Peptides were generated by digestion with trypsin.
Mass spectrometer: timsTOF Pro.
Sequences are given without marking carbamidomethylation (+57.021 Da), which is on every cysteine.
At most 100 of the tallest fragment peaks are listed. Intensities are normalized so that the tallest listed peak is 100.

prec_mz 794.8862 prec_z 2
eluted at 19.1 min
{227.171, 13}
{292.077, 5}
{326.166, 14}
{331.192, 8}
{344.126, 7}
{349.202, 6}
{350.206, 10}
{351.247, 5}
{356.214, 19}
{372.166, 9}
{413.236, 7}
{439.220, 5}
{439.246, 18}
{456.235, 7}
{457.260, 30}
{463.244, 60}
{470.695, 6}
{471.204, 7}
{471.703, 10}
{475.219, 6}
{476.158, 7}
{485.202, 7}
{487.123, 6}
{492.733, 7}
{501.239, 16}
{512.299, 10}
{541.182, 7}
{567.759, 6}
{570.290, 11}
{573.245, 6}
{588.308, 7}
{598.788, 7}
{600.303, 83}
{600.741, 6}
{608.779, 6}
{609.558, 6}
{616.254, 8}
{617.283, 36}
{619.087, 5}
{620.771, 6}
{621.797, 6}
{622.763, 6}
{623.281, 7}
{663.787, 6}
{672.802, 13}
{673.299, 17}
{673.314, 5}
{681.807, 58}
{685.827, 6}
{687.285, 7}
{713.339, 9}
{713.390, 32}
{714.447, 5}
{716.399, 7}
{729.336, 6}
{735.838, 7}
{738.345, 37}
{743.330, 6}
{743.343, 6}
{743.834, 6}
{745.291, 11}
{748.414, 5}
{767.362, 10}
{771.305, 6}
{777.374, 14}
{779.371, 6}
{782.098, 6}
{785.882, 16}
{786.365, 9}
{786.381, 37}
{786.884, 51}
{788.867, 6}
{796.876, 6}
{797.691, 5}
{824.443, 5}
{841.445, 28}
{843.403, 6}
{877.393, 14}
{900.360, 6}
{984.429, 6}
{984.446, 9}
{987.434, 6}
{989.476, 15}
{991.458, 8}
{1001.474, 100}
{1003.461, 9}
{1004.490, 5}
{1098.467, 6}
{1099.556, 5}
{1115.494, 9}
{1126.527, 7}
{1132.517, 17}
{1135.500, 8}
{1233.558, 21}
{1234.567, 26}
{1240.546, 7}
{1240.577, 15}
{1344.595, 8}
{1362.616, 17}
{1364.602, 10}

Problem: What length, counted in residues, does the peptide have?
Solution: Its length is 13 residues.

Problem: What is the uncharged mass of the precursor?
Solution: The value is 1587.758 Da, the product of (m/z − 1.00728) and 2.

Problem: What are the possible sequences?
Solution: LLETMCQLHNTTK
Confidence in the match: firm

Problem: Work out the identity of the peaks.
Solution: b_2 227.171 | internal MC 292.077 | y_3-H2O 331.192 | y_3 349.202 | b_3 356.214 | b_4-H2O 439.246 | b_4 457.260 | y_4 463.244 | internal LETM 475.219 | y_8-NH3^2 492.733 | y_8^2 501.239 | b_5-H2O 570.290 | b_5 588.308 | y_5 600.303 | y_10-NH3^2 608.779 | y_10^2 617.283 | y_11-H2O^2 672.802 | y_11-NH3^2 673.299 | y_11^2 681.807 | y_6 713.390 | y_12-H2O^2 729.336 | y_12^2 738.345 | parent-H2O^2 785.882 | parent-NH3^2 786.381 | parent-NH3^2 iso1 786.884 | y_7 841.445 | y_8-NH3 984.446 | b_8 989.476 | y_8 1001.474 | y_9-NH3 1115.494 | b_9 1126.527 | y_9 1132.517 | y_10 1233.558 | y_10 iso1 1234.567 | b_10 1240.577 | y_11-H2O 1344.595 | y_11 1362.616

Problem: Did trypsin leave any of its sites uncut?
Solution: Count: 0.

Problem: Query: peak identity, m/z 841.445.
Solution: For m/z 841.445, the assignment is y_7: the last 7 residues (QLHNTTK), charge 1+.

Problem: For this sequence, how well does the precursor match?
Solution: m/z calculated: 794.8947. Resulting error: -10.7 ppm.